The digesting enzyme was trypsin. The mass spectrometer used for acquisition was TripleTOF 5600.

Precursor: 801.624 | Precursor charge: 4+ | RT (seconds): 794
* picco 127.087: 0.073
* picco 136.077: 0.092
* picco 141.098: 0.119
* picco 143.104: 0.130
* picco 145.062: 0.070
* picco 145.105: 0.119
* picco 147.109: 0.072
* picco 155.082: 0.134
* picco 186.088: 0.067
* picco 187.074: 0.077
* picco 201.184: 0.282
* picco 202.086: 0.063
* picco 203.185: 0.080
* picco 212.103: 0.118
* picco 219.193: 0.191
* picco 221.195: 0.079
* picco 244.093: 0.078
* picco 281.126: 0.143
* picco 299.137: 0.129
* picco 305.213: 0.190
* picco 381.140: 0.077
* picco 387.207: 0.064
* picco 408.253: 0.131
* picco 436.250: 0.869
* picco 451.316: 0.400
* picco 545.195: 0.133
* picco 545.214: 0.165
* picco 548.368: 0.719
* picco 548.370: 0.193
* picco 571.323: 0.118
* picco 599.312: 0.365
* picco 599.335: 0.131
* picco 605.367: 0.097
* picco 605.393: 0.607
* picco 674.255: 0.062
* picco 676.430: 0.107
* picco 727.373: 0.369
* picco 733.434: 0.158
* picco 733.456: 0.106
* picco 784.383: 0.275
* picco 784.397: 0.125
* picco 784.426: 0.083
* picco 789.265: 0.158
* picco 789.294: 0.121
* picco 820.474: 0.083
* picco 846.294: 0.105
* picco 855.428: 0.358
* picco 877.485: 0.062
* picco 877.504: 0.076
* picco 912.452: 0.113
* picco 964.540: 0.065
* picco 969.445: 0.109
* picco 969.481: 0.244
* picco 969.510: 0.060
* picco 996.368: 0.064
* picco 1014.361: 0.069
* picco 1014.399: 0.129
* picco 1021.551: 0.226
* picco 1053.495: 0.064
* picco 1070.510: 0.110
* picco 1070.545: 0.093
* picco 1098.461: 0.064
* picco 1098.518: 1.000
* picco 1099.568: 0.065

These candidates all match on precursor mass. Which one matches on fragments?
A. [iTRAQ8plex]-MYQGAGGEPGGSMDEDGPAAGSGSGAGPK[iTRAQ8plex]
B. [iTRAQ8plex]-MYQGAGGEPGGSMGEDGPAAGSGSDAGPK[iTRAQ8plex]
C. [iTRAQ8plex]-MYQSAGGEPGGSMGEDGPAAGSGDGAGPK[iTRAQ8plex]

Choice A, [iTRAQ8plex]-MYQGAGGEPGGSMDEDGPAAGSGSGAGPK[iTRAQ8plex]. Count of matched b and y ions: 18 for A, 13 for B and 8 for C.

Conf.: 99%
Peaks accounted for:
1098.518	b8
436.250	b1
605.393	y3
451.316	y1
727.373	b3
599.312	b2
855.428	b5
969.481	b7
1021.551	y9
548.370	y2
305.213	intact tag
155.082	int PG
408.253	a1
299.137	int PGGS
784.397	b4
571.323	a2
212.103	int PGG
912.452	b6
676.430	y4
733.456	y5
136.077	Imm-Y
820.474	y6
244.093	int GGE
877.504	y7
127.087	int PG-CO
145.062	int GS
186.088	int QG
964.540	y8
1053.495	y21++